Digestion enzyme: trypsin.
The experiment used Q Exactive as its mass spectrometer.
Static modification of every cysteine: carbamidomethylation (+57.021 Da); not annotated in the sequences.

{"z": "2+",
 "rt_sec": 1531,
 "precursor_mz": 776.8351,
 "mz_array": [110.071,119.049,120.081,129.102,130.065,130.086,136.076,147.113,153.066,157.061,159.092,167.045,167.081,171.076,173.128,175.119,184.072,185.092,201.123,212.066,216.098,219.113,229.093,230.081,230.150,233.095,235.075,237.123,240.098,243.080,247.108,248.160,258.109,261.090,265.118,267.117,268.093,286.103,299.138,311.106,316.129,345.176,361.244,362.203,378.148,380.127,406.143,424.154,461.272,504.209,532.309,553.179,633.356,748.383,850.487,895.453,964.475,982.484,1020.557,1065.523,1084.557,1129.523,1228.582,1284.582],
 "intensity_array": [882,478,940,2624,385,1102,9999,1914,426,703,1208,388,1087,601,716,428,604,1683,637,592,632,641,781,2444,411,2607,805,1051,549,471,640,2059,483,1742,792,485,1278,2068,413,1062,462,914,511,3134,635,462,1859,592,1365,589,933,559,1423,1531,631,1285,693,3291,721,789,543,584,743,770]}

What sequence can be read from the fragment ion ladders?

The precursor is at m/z 776.8351, its charge is 2+, and its neutral mass is 1551.656 Da.

y ladder (C-terminus first), start = water + proton (19.018):
y1 147.113: +128.095 = K
y2 248.160: +101.047 = T
y3 362.203: +114.043 = N
y4 461.272: +99.069 = V
y5 532.309: +71.037 = A
y6 633.356: +101.047 = T
y7 748.383: +115.027 = D
y8 895.453: +147.070 = F
y9 982.484: +87.031 = S
y10 1129.523: +147.039 = M(+15.99)
Step from the final y ion to the whole peptide (MH+): 423.14 = an unread stretch

Series: b; read from: N-terminus; start: a proton (1.007):
b2 261.090: +260.083 = a gap that may be E + M (this step gives no order)
b3 424.154: +163.064 = Y

So far the sequence reads [gap 260.083]YM[+15.9949]SFDTAVNTK, with masses in place of the unread parts.

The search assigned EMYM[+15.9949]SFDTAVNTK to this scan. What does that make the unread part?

260.083 Da is EM, whose residues add up to 260.083.
Calculated mass 1551.659 Da; observed 1551.656 Da.

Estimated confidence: firm, 99%
Fragment assignments: {"y1": 147.113, "y2": 248.160, "y3": 362.203, "y4": 461.272, "y5": 532.309, "y6": 633.356, "y7": 748.383, "y8": 895.453, "y9": 982.484, "y10": 1129.523, "b2": 261.090, "b3": 424.154, "y1-H2O": 129.102, "y1-NH3": 130.086, "y2-H2O": 230.150, "y3-NH3": 345.176, "y9-H2O": 964.475, "y10-CH4SO": 1065.523, "y11-CH4SO": 1228.582, "b2-H2O": 243.080, "b3-H2O": 406.143, "b4-H2O": 553.179, "a2": 233.095, "internal NT": 216.098, "internal M[+15.9949]S": 235.075, "internal YM[+15.9949]": 311.106, "imm F": 120.081, "imm Y": 136.076}